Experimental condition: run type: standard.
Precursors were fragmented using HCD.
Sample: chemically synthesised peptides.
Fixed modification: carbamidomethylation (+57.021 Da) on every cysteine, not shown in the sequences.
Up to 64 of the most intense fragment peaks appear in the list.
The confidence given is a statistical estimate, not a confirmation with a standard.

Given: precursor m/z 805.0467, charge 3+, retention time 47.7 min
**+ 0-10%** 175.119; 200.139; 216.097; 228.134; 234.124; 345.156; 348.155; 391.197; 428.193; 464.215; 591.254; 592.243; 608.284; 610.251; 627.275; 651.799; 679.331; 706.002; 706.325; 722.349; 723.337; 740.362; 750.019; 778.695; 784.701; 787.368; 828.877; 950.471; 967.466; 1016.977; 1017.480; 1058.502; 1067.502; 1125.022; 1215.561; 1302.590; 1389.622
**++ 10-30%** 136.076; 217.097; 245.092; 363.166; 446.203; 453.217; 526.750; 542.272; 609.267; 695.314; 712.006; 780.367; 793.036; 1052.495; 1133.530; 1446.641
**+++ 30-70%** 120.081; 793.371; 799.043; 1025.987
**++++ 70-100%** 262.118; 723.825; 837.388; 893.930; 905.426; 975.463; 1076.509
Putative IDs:
  FNTTYINIGSSYFPEHGYFR (0.99)
PTMs: none
Chemical formula: C114H153N27O32
Monoisotopic mass: 2412.1175 Da
Error: +0.3 ppm
Explained intensity: 88%
Bond coverage: 16 of 19
Observed mass: 2412.118 Da
Residues the ladder does not order: P14-E15, G17-F19
Fragment matches: 120.08 (imm F), 136.08 (imm Y), 175.12 (y(1)), 200.14 (int(IN-CO)), 216.10 (int(NT)), 228.13 (int(IN)), 234.12 (a(2)), 245.09 (b(2)-NH3), 262.12 (b(2)), 345.16 (b(3)-H2O), 363.17 (b(3)), 391.20 (int(YIN)), 446.20 (b(4)-H2O), 453.22 (y(7)++), 464.22 (b(4)), 526.75 (y(8)++), 542.27 (y(4)), 608.28 (y(9)++), 609.27 (b(5)-H2O), 610.25 (b(5)-NH3), 627.28 (b(5)), 651.80 (y(10)++), 679.33 (y(5)), 695.31 (y(11)++), 722.35 (b(6)-H2O), 723.34 (b(6)-NH3), 723.83 (y(12)++), 740.36 (b(6)), 780.37 (y(13)++), 799.04 (precursor-H2O+++), 828.88 (y(14)-NH3++), 837.39 (y(14)++), 893.93 (y(15)++), 905.43 (y(7)), 950.47 (b(8)-NH3), 975.46 (y(16)++), 1016.98 (y(17)-H2O++), 1017.48 (y(17)-NH3++), 1025.99 (y(17)++), 1052.50 (y(8)), 1067.50 (y(18)-H2O++), 1076.51 (y(18)++), 1125.02 (y(19)-NH3++), 1133.53 (y(19)++), 1215.56 (y(9)), 1302.59 (y(10)), 1389.62 (y(11)), 1446.64 (y(12))